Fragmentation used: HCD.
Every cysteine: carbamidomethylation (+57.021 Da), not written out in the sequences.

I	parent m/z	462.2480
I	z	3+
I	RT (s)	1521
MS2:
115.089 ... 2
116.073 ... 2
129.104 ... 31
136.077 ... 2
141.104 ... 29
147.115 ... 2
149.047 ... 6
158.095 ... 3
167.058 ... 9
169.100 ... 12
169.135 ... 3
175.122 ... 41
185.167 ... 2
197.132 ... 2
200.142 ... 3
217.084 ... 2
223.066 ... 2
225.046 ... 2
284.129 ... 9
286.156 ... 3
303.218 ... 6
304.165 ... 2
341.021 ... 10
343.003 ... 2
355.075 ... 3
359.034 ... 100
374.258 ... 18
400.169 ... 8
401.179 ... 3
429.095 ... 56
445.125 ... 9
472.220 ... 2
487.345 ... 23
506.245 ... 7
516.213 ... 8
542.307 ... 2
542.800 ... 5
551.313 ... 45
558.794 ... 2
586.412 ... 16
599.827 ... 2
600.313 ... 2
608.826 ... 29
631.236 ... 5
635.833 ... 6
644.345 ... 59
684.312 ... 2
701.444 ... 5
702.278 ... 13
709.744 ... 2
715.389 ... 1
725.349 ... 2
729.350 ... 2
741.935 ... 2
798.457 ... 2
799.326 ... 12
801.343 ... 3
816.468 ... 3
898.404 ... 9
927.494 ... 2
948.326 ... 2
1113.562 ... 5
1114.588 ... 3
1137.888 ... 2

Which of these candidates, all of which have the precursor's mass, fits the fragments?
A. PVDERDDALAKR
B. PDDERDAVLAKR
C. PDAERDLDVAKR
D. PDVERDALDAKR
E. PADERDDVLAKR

Choice E (PADERDDVLAKR). b and y ions matched: 8 for A, 10 for B, 9 for C, 5 for D and 16 for E.

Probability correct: 99%
Ions assigned: 141.10 (a2), 158.10 (y1-NH3), 169.10 (b2), 175.12 (y1), 200.14 (int(AK)), 284.13 (b3), 286.16 (int(ER)), 303.22 (y2), 374.26 (y3), 400.17 (b7++), 472.22 (int(ADER)), 487.35 (y4), 506.25 (b9++), 516.21 (int(DERD)), 542.31 (y9-H2O++), 542.80 (y9-NH3++), 551.31 (y9++), 586.41 (y5), 599.83 (y10-H2O++), 600.31 (y10-NH3++), 608.83 (y10++), 635.83 (y11-NH3++), 644.35 (y11++), 684.31 (b6), 701.44 (y6), 798.46 (y7-H2O), 799.33 (b7), 816.47 (y7), 898.40 (b8)